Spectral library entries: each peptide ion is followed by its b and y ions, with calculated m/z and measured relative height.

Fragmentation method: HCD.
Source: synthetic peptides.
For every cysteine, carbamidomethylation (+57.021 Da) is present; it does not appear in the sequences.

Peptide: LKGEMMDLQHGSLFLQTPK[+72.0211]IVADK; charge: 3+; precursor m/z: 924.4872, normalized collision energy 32
147.1128 309 y(1)
242.1863 452 b(2)
262.1397 310 y(2)
299.2078 113 b(3)
333.1768 511 y(3)
403.1828 35 b(7)^2+
421.7527 326 y(7)^2+
428.2504 138 b(4)
432.2453 308 y(4)
545.3293 190 y(5)
559.2908 76 b(5)
592.2836 74 b(10)^2+
620.7943 165 b(11)^2+
664.3103 269 b(12)^2+
720.8524 52 b(13)^2+
745.4454 85 y(6)
794.3865 471 b(14)^2+
842.4982 999 y(7)
850.9286 226 b(15)^2+
863.4803 184 y(15)^2+
914.9579 200 b(16)^2+
918.4423 92 b(8)
927.5096 43 y(16)^2+
943.5459 405 y(8)
965.4817 108 b(17)^2+
984.0516 62 y(17)^2+
1041.5652 42 y(18)^2+
1046.5009 145 b(9)
1071.6045 201 y(9)
1107.0853 76 y(19)^2+
1114.0662 75 b(19)^2+
1172.6056 84 y(20)^2+
1183.5598 47 b(10)
1237.1270 40 y(21)^2+
1265.6377 377 y(22)^2+
1327.6133 13 b(12)
1331.7570 295 y(11)
1440.6974 120 b(13)
1444.8409 82 y(12)
1531.8730 74 y(13)
1588.8945 52 y(14)
1700.8499 11 b(15)
1725.9534 29 y(15)

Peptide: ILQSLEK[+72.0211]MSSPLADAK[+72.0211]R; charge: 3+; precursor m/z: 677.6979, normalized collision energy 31
175.1190 798 y(1)
227.1754 184 b(2)
316.6718 38 y(5)^2+
355.2340 98 b(3)
375.2350 135 y(2)
421.7402 387 y(7)^2+
442.7580 74 b(7)^2+
446.2722 464 y(3)
465.2562 163 y(8)^2+
555.3501 123 b(5)
561.2991 323 y(4)
574.2924 20 y(10)^2+
632.3362 249 y(5)
674.3505 46 y(11)^2+
684.3926 436 b(6)
745.4203 166 y(6)
793.4107 22 b(14)^2+
842.4730 999 y(7)
884.5088 78 b(7)
929.5051 192 y(8)
1015.5493 7 b(8)
1016.5371 276 y(9)
1147.5776 127 y(10)

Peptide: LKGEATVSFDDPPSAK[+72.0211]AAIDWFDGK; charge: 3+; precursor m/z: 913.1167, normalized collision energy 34
147.1128 999 y(1)
204.1343 136 y(2)
319.1612 166 y(3)
652.3090 246 y(5)
699.4036 173 b(7)
767.3359 165 y(6)
880.4199 162 y(7)
1022.4942 387 y(9)
1163.5579 388 b(11)
1293.6473 255 y(11)

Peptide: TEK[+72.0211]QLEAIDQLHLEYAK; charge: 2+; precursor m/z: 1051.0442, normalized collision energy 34
147.1128 234 y(1)
218.1499 691 y(2)
231.0975 147 b(2)
381.2133 451 y(3)
431.2137 999 b(3)
510.2558 373 y(4)
559.2722 402 b(4)
623.3399 438 y(5)
672.3563 304 b(5)
760.3988 833 y(6)
801.3989 80 b(6)
872.4360 139 b(7)
873.4828 235 y(7)
985.5201 135 b(8)
1001.5414 333 y(8)
1116.5684 788 y(9)
1229.6525 528 y(10)
1300.6896 899 y(11)
1429.7322 689 y(12)
1542.8163 630 y(13)
1670.8748 134 y(14)
1720.8752 79 b(14)

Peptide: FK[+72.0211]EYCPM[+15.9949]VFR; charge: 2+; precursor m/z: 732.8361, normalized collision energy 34
175.1190 999 y(1)
322.1874 103 y(2)
333.1756 52 y(5)^2+
348.1918 256 b(2)
477.2344 142 b(3)
665.3439 170 y(5)